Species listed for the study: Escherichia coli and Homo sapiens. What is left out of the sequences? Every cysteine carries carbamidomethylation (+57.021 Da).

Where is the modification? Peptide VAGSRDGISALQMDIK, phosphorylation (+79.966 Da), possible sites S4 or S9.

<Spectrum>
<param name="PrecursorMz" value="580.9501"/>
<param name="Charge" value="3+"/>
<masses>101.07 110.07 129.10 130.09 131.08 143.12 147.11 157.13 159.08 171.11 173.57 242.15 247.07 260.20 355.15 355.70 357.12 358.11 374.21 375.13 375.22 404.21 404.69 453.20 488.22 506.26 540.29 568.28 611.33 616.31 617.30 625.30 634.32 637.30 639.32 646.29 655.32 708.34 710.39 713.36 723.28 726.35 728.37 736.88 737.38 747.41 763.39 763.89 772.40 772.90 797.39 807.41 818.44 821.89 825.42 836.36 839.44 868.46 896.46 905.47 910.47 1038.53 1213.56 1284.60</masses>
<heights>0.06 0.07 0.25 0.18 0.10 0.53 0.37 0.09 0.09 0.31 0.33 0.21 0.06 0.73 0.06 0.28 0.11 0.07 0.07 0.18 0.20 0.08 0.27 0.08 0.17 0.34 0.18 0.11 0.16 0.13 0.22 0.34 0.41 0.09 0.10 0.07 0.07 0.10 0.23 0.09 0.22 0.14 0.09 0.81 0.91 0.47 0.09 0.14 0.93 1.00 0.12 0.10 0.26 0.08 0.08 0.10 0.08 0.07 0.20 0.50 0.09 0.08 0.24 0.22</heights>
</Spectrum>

Looking at b7 at 723.28, b8 at 836.36 and y8 at 905.47, the match is with S4, not with S9. The site of modification is S4; the peptide is VAGS[Phospho]RDGISALQMDIK.

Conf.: 0.99
Fragment assignments:
m/z 101.07: imm. Q
m/z 129.10: y1-H2O
m/z 130.09: y1-NH3
m/z 131.08: int(SA-CO)
m/z 143.12: a2
m/z 147.11: y1
m/z 159.08: int(SA)
m/z 171.11: b2
m/z 242.15: int(LQ)
m/z 247.07: int(MD)
m/z 260.20: y2
m/z 374.21: y6++
m/z 375.13: int(QMD)
m/z 375.22: y3
m/z 453.20: b9-H2O++
m/z 488.22: int(LQMD)
m/z 506.26: y4
m/z 568.28: b6-H3PO4
m/z 616.31: y5-H2O
m/z 617.30: y5-NH3
m/z 625.30: b7-H3PO4
m/z 634.32: y5
m/z 723.28: b7
m/z 736.88: y14-H3PO4++
m/z 737.38: y14-H3PO4++ isotope
m/z 747.41: y6
m/z 772.40: y15-H3PO4++
m/z 772.90: y15-H3PO4++ isotope
m/z 818.44: y7
m/z 825.42: b9-H3PO4
m/z 836.36: b8
m/z 896.46: b10-H3PO4
m/z 905.47: y8